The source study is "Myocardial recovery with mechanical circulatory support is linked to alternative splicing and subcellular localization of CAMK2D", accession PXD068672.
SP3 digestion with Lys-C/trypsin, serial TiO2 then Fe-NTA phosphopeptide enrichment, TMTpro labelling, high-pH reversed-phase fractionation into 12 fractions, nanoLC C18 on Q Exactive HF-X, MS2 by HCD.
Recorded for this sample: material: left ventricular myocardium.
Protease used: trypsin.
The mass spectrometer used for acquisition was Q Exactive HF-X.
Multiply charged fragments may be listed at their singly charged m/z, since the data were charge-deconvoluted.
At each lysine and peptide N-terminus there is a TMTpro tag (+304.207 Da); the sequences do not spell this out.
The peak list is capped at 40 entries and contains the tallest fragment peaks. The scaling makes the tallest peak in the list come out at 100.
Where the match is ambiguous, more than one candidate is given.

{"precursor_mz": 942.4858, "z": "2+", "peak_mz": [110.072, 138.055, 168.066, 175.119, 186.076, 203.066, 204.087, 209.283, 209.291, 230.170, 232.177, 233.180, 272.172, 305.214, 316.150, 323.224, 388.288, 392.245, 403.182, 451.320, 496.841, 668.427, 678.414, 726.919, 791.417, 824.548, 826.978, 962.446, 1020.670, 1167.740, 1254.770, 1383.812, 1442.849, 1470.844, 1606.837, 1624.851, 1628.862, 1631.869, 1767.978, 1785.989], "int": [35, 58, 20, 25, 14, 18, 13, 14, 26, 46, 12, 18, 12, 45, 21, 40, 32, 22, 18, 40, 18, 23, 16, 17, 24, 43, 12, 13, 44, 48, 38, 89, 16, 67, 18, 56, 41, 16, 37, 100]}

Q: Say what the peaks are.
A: 203.066 is y2-H3PO4+ | 305.214 is cleaved tag | 316.150 is y3-H3PO4+ | 392.245 is b1+ | 403.182 is y4-H3PO4+ | 726.919 is b8-H2O++ | 824.548 is b2+ | 826.978 is b10-H3PO4++ | 962.446 is y9-H3PO4+ | 1020.670 is b4+ | 1167.740 is b5+ | 1254.770 is b6+ | 1383.812 is b7+ | 1442.849 is a8+ | 1470.844 is b8+

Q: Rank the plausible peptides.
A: SKPVFSESLS(ph)D - 98%

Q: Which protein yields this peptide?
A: Mitochondrial import inner membrane translocase subunit Tim8 A (TIMM8A, O60220), residues 87 to 97.

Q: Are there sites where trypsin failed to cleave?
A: There are none.

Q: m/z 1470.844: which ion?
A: m/z 1470.844 is b8+: the first 8 residues (SKPVFSES), charge 1+.